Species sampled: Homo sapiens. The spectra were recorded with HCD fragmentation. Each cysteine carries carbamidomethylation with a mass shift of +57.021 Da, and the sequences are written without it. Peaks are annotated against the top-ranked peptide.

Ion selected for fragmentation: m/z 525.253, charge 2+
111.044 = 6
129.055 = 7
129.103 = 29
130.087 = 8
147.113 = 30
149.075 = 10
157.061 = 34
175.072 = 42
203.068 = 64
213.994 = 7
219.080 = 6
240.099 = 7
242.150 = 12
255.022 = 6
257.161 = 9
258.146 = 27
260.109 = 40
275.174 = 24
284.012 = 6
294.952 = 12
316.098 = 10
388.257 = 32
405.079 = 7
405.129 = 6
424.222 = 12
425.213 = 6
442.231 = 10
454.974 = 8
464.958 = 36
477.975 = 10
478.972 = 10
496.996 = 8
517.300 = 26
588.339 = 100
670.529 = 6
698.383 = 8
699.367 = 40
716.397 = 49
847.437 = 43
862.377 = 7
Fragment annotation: 129.10: y1-H2O | 130.09: y1-NH3 | 147.11: y1 | 175.07: a2 | 203.07: b2 | 242.15: internal LQ | 257.16: y2-H2O | 258.15: y2-NH3 | 260.11: internal MQ | 275.17: y2 | 316.10: b3-H2O | 388.26: y3 | 424.22: y7++ | 442.23: internal QAEL | 517.30: y4 | 588.34: y5 | 698.38: y6-H2O | 699.37: y6-NH3 | 716.40: y6 | 847.44: y7
Candidates:
- SDMQAELQK [99%]
Elemental formula: C42H72N12O17S
Monoisotopic mass: 1048.4859 Da
Share of listed intensity explained: 75%
Protein match: Calcium-binding and coiled-coil domain-containing protein 2 (CALCOCO2, Q13137)
Species: Homo sapiens
Order taken from the database: S1-D2